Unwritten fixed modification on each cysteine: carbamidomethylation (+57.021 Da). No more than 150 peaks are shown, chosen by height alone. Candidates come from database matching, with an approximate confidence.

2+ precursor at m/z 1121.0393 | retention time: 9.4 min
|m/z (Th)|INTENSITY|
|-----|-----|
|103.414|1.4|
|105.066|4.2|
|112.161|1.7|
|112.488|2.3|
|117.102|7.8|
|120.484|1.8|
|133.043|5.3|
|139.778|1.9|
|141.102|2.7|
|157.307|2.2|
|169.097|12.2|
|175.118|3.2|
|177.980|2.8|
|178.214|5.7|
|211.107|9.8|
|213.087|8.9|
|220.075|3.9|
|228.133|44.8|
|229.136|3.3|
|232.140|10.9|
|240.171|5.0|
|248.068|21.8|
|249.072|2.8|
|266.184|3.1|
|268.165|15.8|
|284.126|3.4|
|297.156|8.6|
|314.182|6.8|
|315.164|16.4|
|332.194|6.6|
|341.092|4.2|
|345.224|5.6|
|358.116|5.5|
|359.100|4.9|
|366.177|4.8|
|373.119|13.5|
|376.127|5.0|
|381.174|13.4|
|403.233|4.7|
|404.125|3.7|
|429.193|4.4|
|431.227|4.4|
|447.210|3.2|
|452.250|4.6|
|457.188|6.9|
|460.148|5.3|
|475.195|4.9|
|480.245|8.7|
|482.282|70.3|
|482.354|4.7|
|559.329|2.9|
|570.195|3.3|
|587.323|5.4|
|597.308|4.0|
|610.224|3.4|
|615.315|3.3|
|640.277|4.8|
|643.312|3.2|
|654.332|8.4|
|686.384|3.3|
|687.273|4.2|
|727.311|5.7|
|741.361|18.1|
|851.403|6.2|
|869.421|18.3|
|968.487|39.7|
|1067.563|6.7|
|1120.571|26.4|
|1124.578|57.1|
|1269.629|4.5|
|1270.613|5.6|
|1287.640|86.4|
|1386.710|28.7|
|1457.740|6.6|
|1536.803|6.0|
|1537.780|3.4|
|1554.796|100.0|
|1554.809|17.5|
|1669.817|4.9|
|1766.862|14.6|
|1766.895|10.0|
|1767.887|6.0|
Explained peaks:
175.12  y_1 +R
232.14  y_2 +G
345.22  y_3 +I
482.28  y_4 +H
597.31  y_5 +D
654.33  y_6 +G
741.36  y_7 +S
869.42  y_8 +Q
968.49  y_9 +V
1067.56  y_10 +V
1124.58  y_11 +G
1287.64  y_12 +Y
1386.71  y_13 +V
1457.74  y_14 +A
1554.81  y_15 +P
1669.82  y_16 +D
1766.86  y_17 +P
228.13  b_2 +VQ
315.16  b_3 +S
475.20  b_4 +C
687.27  b_6 +PD
851.40  y_8-H2O
1269.63  y_12-H2O
1270.61  y_12-NH3
1537.78  y_15-NH3
211.11  b_2-NH3
297.16  b_3-H2O
457.19  b_4-H2O
141.10  int. PA-CO
169.10  int. PA
213.09  int. PD
220.08  int. SC-CO
248.07  int. SC
268.17  int. PAV
284.13  int. DPA
358.12  int. QSC-H2O
366.18  int. DHI
373.12  int. CPD
376.13  int. QSC
381.17  int. PDPA
431.23  int. PAVY
460.15  int. SCPD
480.25  int. PDPAV
133.04  imm(C(cam))
229.14  b_2 isotope
249.07  int. SC isotope
Likeliest peptide: VQSCPDPAVYGVVQSGDHIGR [high]
Modifications: only the fixed ones
Formula: C95H149N29O32S
Share of listed intensity explained: 71%

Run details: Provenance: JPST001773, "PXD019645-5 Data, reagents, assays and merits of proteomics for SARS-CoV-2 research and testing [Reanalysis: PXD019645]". The enzyme used for digestion was trypsin. The mass spectrometer used for acquisition was Orbitrap Fusion Lumos.